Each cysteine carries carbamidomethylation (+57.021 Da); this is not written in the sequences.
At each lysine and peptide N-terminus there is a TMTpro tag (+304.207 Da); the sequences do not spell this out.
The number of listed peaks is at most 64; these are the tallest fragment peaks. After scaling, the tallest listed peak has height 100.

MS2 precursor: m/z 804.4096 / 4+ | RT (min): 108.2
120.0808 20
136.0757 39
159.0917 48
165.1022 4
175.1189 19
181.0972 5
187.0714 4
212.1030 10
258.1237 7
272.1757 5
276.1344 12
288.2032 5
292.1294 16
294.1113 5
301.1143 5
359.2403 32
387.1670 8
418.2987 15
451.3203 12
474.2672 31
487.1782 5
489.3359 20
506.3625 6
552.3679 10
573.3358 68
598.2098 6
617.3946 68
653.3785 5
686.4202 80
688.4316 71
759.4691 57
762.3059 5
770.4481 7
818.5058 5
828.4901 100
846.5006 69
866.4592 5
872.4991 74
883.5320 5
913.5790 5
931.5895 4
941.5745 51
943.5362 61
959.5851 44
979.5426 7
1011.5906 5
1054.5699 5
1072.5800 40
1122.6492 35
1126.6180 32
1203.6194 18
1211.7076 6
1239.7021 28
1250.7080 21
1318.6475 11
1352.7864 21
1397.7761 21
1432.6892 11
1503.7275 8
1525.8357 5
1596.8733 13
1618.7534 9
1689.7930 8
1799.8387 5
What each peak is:
- y1 +R, 175.1189
- y2 +L, 288.2032
- y3 +A, 359.2403
- y4 +D, 474.2672
- y5 +V, 573.3358
- y6 +L, 686.4202
- y7 +W, 872.4991
- y8 +A, 943.5362
- y9 +E, 1072.5800
- y10 +M, 1203.6194
- y11 +D, 1318.6475
- y12 +N, 1432.6892
- y13 +A, 1503.7275
- y14 +D, 1618.7534
- y15 +A, 1689.7930
- b1 +L, 418.2987
- b2 +A, 489.3359
- b3 +Q, 617.3946
- b4 +A, 688.4316
- b5 +A, 759.4691
- b6 +S, 846.5006
- b7 +L, 959.5851
- b8 +Y, 1122.6492
- b9 +Q, 1250.7080
- b10 +F, 1397.7761
- b11 +Q, 1525.8357
- b12 +A, 1596.8733
- y9-H2O, 1054.5699
- y16-H2O, 1799.8387
- b6-H2O, 828.4901
- b7-H2O, 941.5745
- a6, 818.5058
- a7, 931.5895
- int. AD, 187.0714
- int. AW, 258.1237
- int. QF, 276.1344
- int. YQ, 292.1294
- int. DAN, 301.1143
- int. EAW, 387.1670
- immonium F, 120.0808
- immonium Y, 136.0757
- immonium W, 159.0917
Proposed peptides:
1. LAQAASLYQFQADANDMEAWLVDALR (confidence 99%)
Modifications: only the fixed ones | Monoisotopic mass: 3213.6089 Da | Matched intensity: 86% | Cleavages seen: 25 of 25 | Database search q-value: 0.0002 | Protein: Spectrin beta chain, non-erythrocytic 2 (Sptbn2, Q9QWN8) | Protein positions: 743-768 | Taxon: Rattus norvegicus | Measured neutral mass: 3213.609 Da | Residues the ladder does not order: none

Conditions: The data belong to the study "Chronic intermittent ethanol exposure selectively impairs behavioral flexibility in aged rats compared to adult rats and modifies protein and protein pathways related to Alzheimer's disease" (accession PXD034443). Sample origin: Rattus norvegicus. Experimental condition: material: hippocampus; time: young adult (8 weeks old at start); tmt mix: ethanol gavage and water gavage rats; fraction: 5. Digestion: trypsin. The measurements were made on Q Exactive HF.